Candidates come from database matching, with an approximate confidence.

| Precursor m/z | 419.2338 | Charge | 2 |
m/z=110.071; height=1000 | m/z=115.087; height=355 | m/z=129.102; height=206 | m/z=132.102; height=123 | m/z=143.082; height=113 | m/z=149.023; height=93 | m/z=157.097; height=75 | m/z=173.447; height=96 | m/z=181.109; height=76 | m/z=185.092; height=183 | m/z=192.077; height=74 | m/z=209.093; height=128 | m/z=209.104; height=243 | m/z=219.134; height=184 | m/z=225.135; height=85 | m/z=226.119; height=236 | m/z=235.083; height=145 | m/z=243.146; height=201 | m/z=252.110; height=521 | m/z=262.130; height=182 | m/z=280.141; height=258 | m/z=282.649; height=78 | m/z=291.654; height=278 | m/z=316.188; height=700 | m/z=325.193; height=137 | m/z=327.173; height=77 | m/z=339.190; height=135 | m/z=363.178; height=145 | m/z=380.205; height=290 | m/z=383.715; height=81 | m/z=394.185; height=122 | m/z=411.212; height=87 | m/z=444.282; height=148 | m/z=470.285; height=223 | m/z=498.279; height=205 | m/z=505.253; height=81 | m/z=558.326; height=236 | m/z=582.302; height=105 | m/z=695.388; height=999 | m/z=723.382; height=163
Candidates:
1. AAHNKPSL (almost certain, 99%)
Modifications: none
Elemental formula: C36H60N12O11
Calculated mass: 836.4505 Da
Matched intensity: 71%
Protein: Cullin-associated NEDD8-dissociated protein 1 (CAND1, Q86VP6)
Protein positions: 1033-1040
Neutral mass: 836.453 Da
Annotated peaks: y1 132.10; y2 219.13; y3 316.19; y4 444.28; y5 558.33; y6 695.39; y7 2+ 383.72; b2 143.08; b3 280.14; b4 394.19; y6-H2O 2+ 339.19; b3-H2O 262.13; b5-NH3 505.25; a2 115.09; internal PS-CO 157.10; internal AH-CO 181.11; internal PS 185.09; internal AH 209.10; internal NK 243.15; internal HN 252.11; internal HNK 380.21; immonium H 110.07

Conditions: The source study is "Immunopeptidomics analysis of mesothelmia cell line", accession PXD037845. The sample was obtained from Homo sapiens. Data were acquired on peptides that had not been treated with a protease. What were the spectra measured on? Orbitrap Fusion.